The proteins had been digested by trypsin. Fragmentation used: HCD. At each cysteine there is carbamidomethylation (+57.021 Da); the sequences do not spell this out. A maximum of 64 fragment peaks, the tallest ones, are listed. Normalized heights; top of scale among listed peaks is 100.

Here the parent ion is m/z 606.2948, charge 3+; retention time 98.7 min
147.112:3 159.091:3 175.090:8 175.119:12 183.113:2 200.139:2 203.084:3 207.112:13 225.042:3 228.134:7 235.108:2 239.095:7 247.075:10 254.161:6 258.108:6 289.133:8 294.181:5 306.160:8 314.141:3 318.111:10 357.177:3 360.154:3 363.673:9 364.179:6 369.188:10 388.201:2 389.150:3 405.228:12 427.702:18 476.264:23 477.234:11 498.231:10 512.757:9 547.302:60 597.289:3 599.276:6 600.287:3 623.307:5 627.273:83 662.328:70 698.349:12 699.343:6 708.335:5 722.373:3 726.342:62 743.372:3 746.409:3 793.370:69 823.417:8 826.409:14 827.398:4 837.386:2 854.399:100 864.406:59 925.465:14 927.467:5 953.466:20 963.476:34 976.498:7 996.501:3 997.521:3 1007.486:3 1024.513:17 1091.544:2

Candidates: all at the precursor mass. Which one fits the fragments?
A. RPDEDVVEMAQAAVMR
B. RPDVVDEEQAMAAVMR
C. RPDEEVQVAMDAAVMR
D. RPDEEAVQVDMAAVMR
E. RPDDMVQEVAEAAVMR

Option: C; peptide: RPDEEVQVAMDAAVMR.

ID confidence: very high, 99%
Assigned peaks: 175.119 y1; 306.160 y2; 405.228 y3; 476.264 y4; 547.302 y5; 662.328 y6; 793.370 y7; 864.406 y8; 963.476 y9; 1091.544 y10; 254.161 b2; 369.188 b3; 498.231 b4; 627.273 b5; 314.141 b5++; 726.342 b6; 363.673 b6++; 854.399 b7; 427.702 b7++; 953.466 b8; 477.234 b8++; 1024.513 b9; 512.757 b9++; 289.133 y2-NH3; 388.201 y3-NH3; 708.335 b6-H2O; 1007.486 b9-NH3; 599.276 a5; 698.349 a6; 826.409 a7; 600.287 prec-H2O+++; 175.090 internal-AM-CO; 200.139 internal-VQ-CO; 203.084 internal-AM; 228.134 internal-VQ; 247.075 internal-MD; 258.108 internal-DAA; 318.111 internal-AMD; 357.177 internal-EVQ; 389.150 internal-AMDA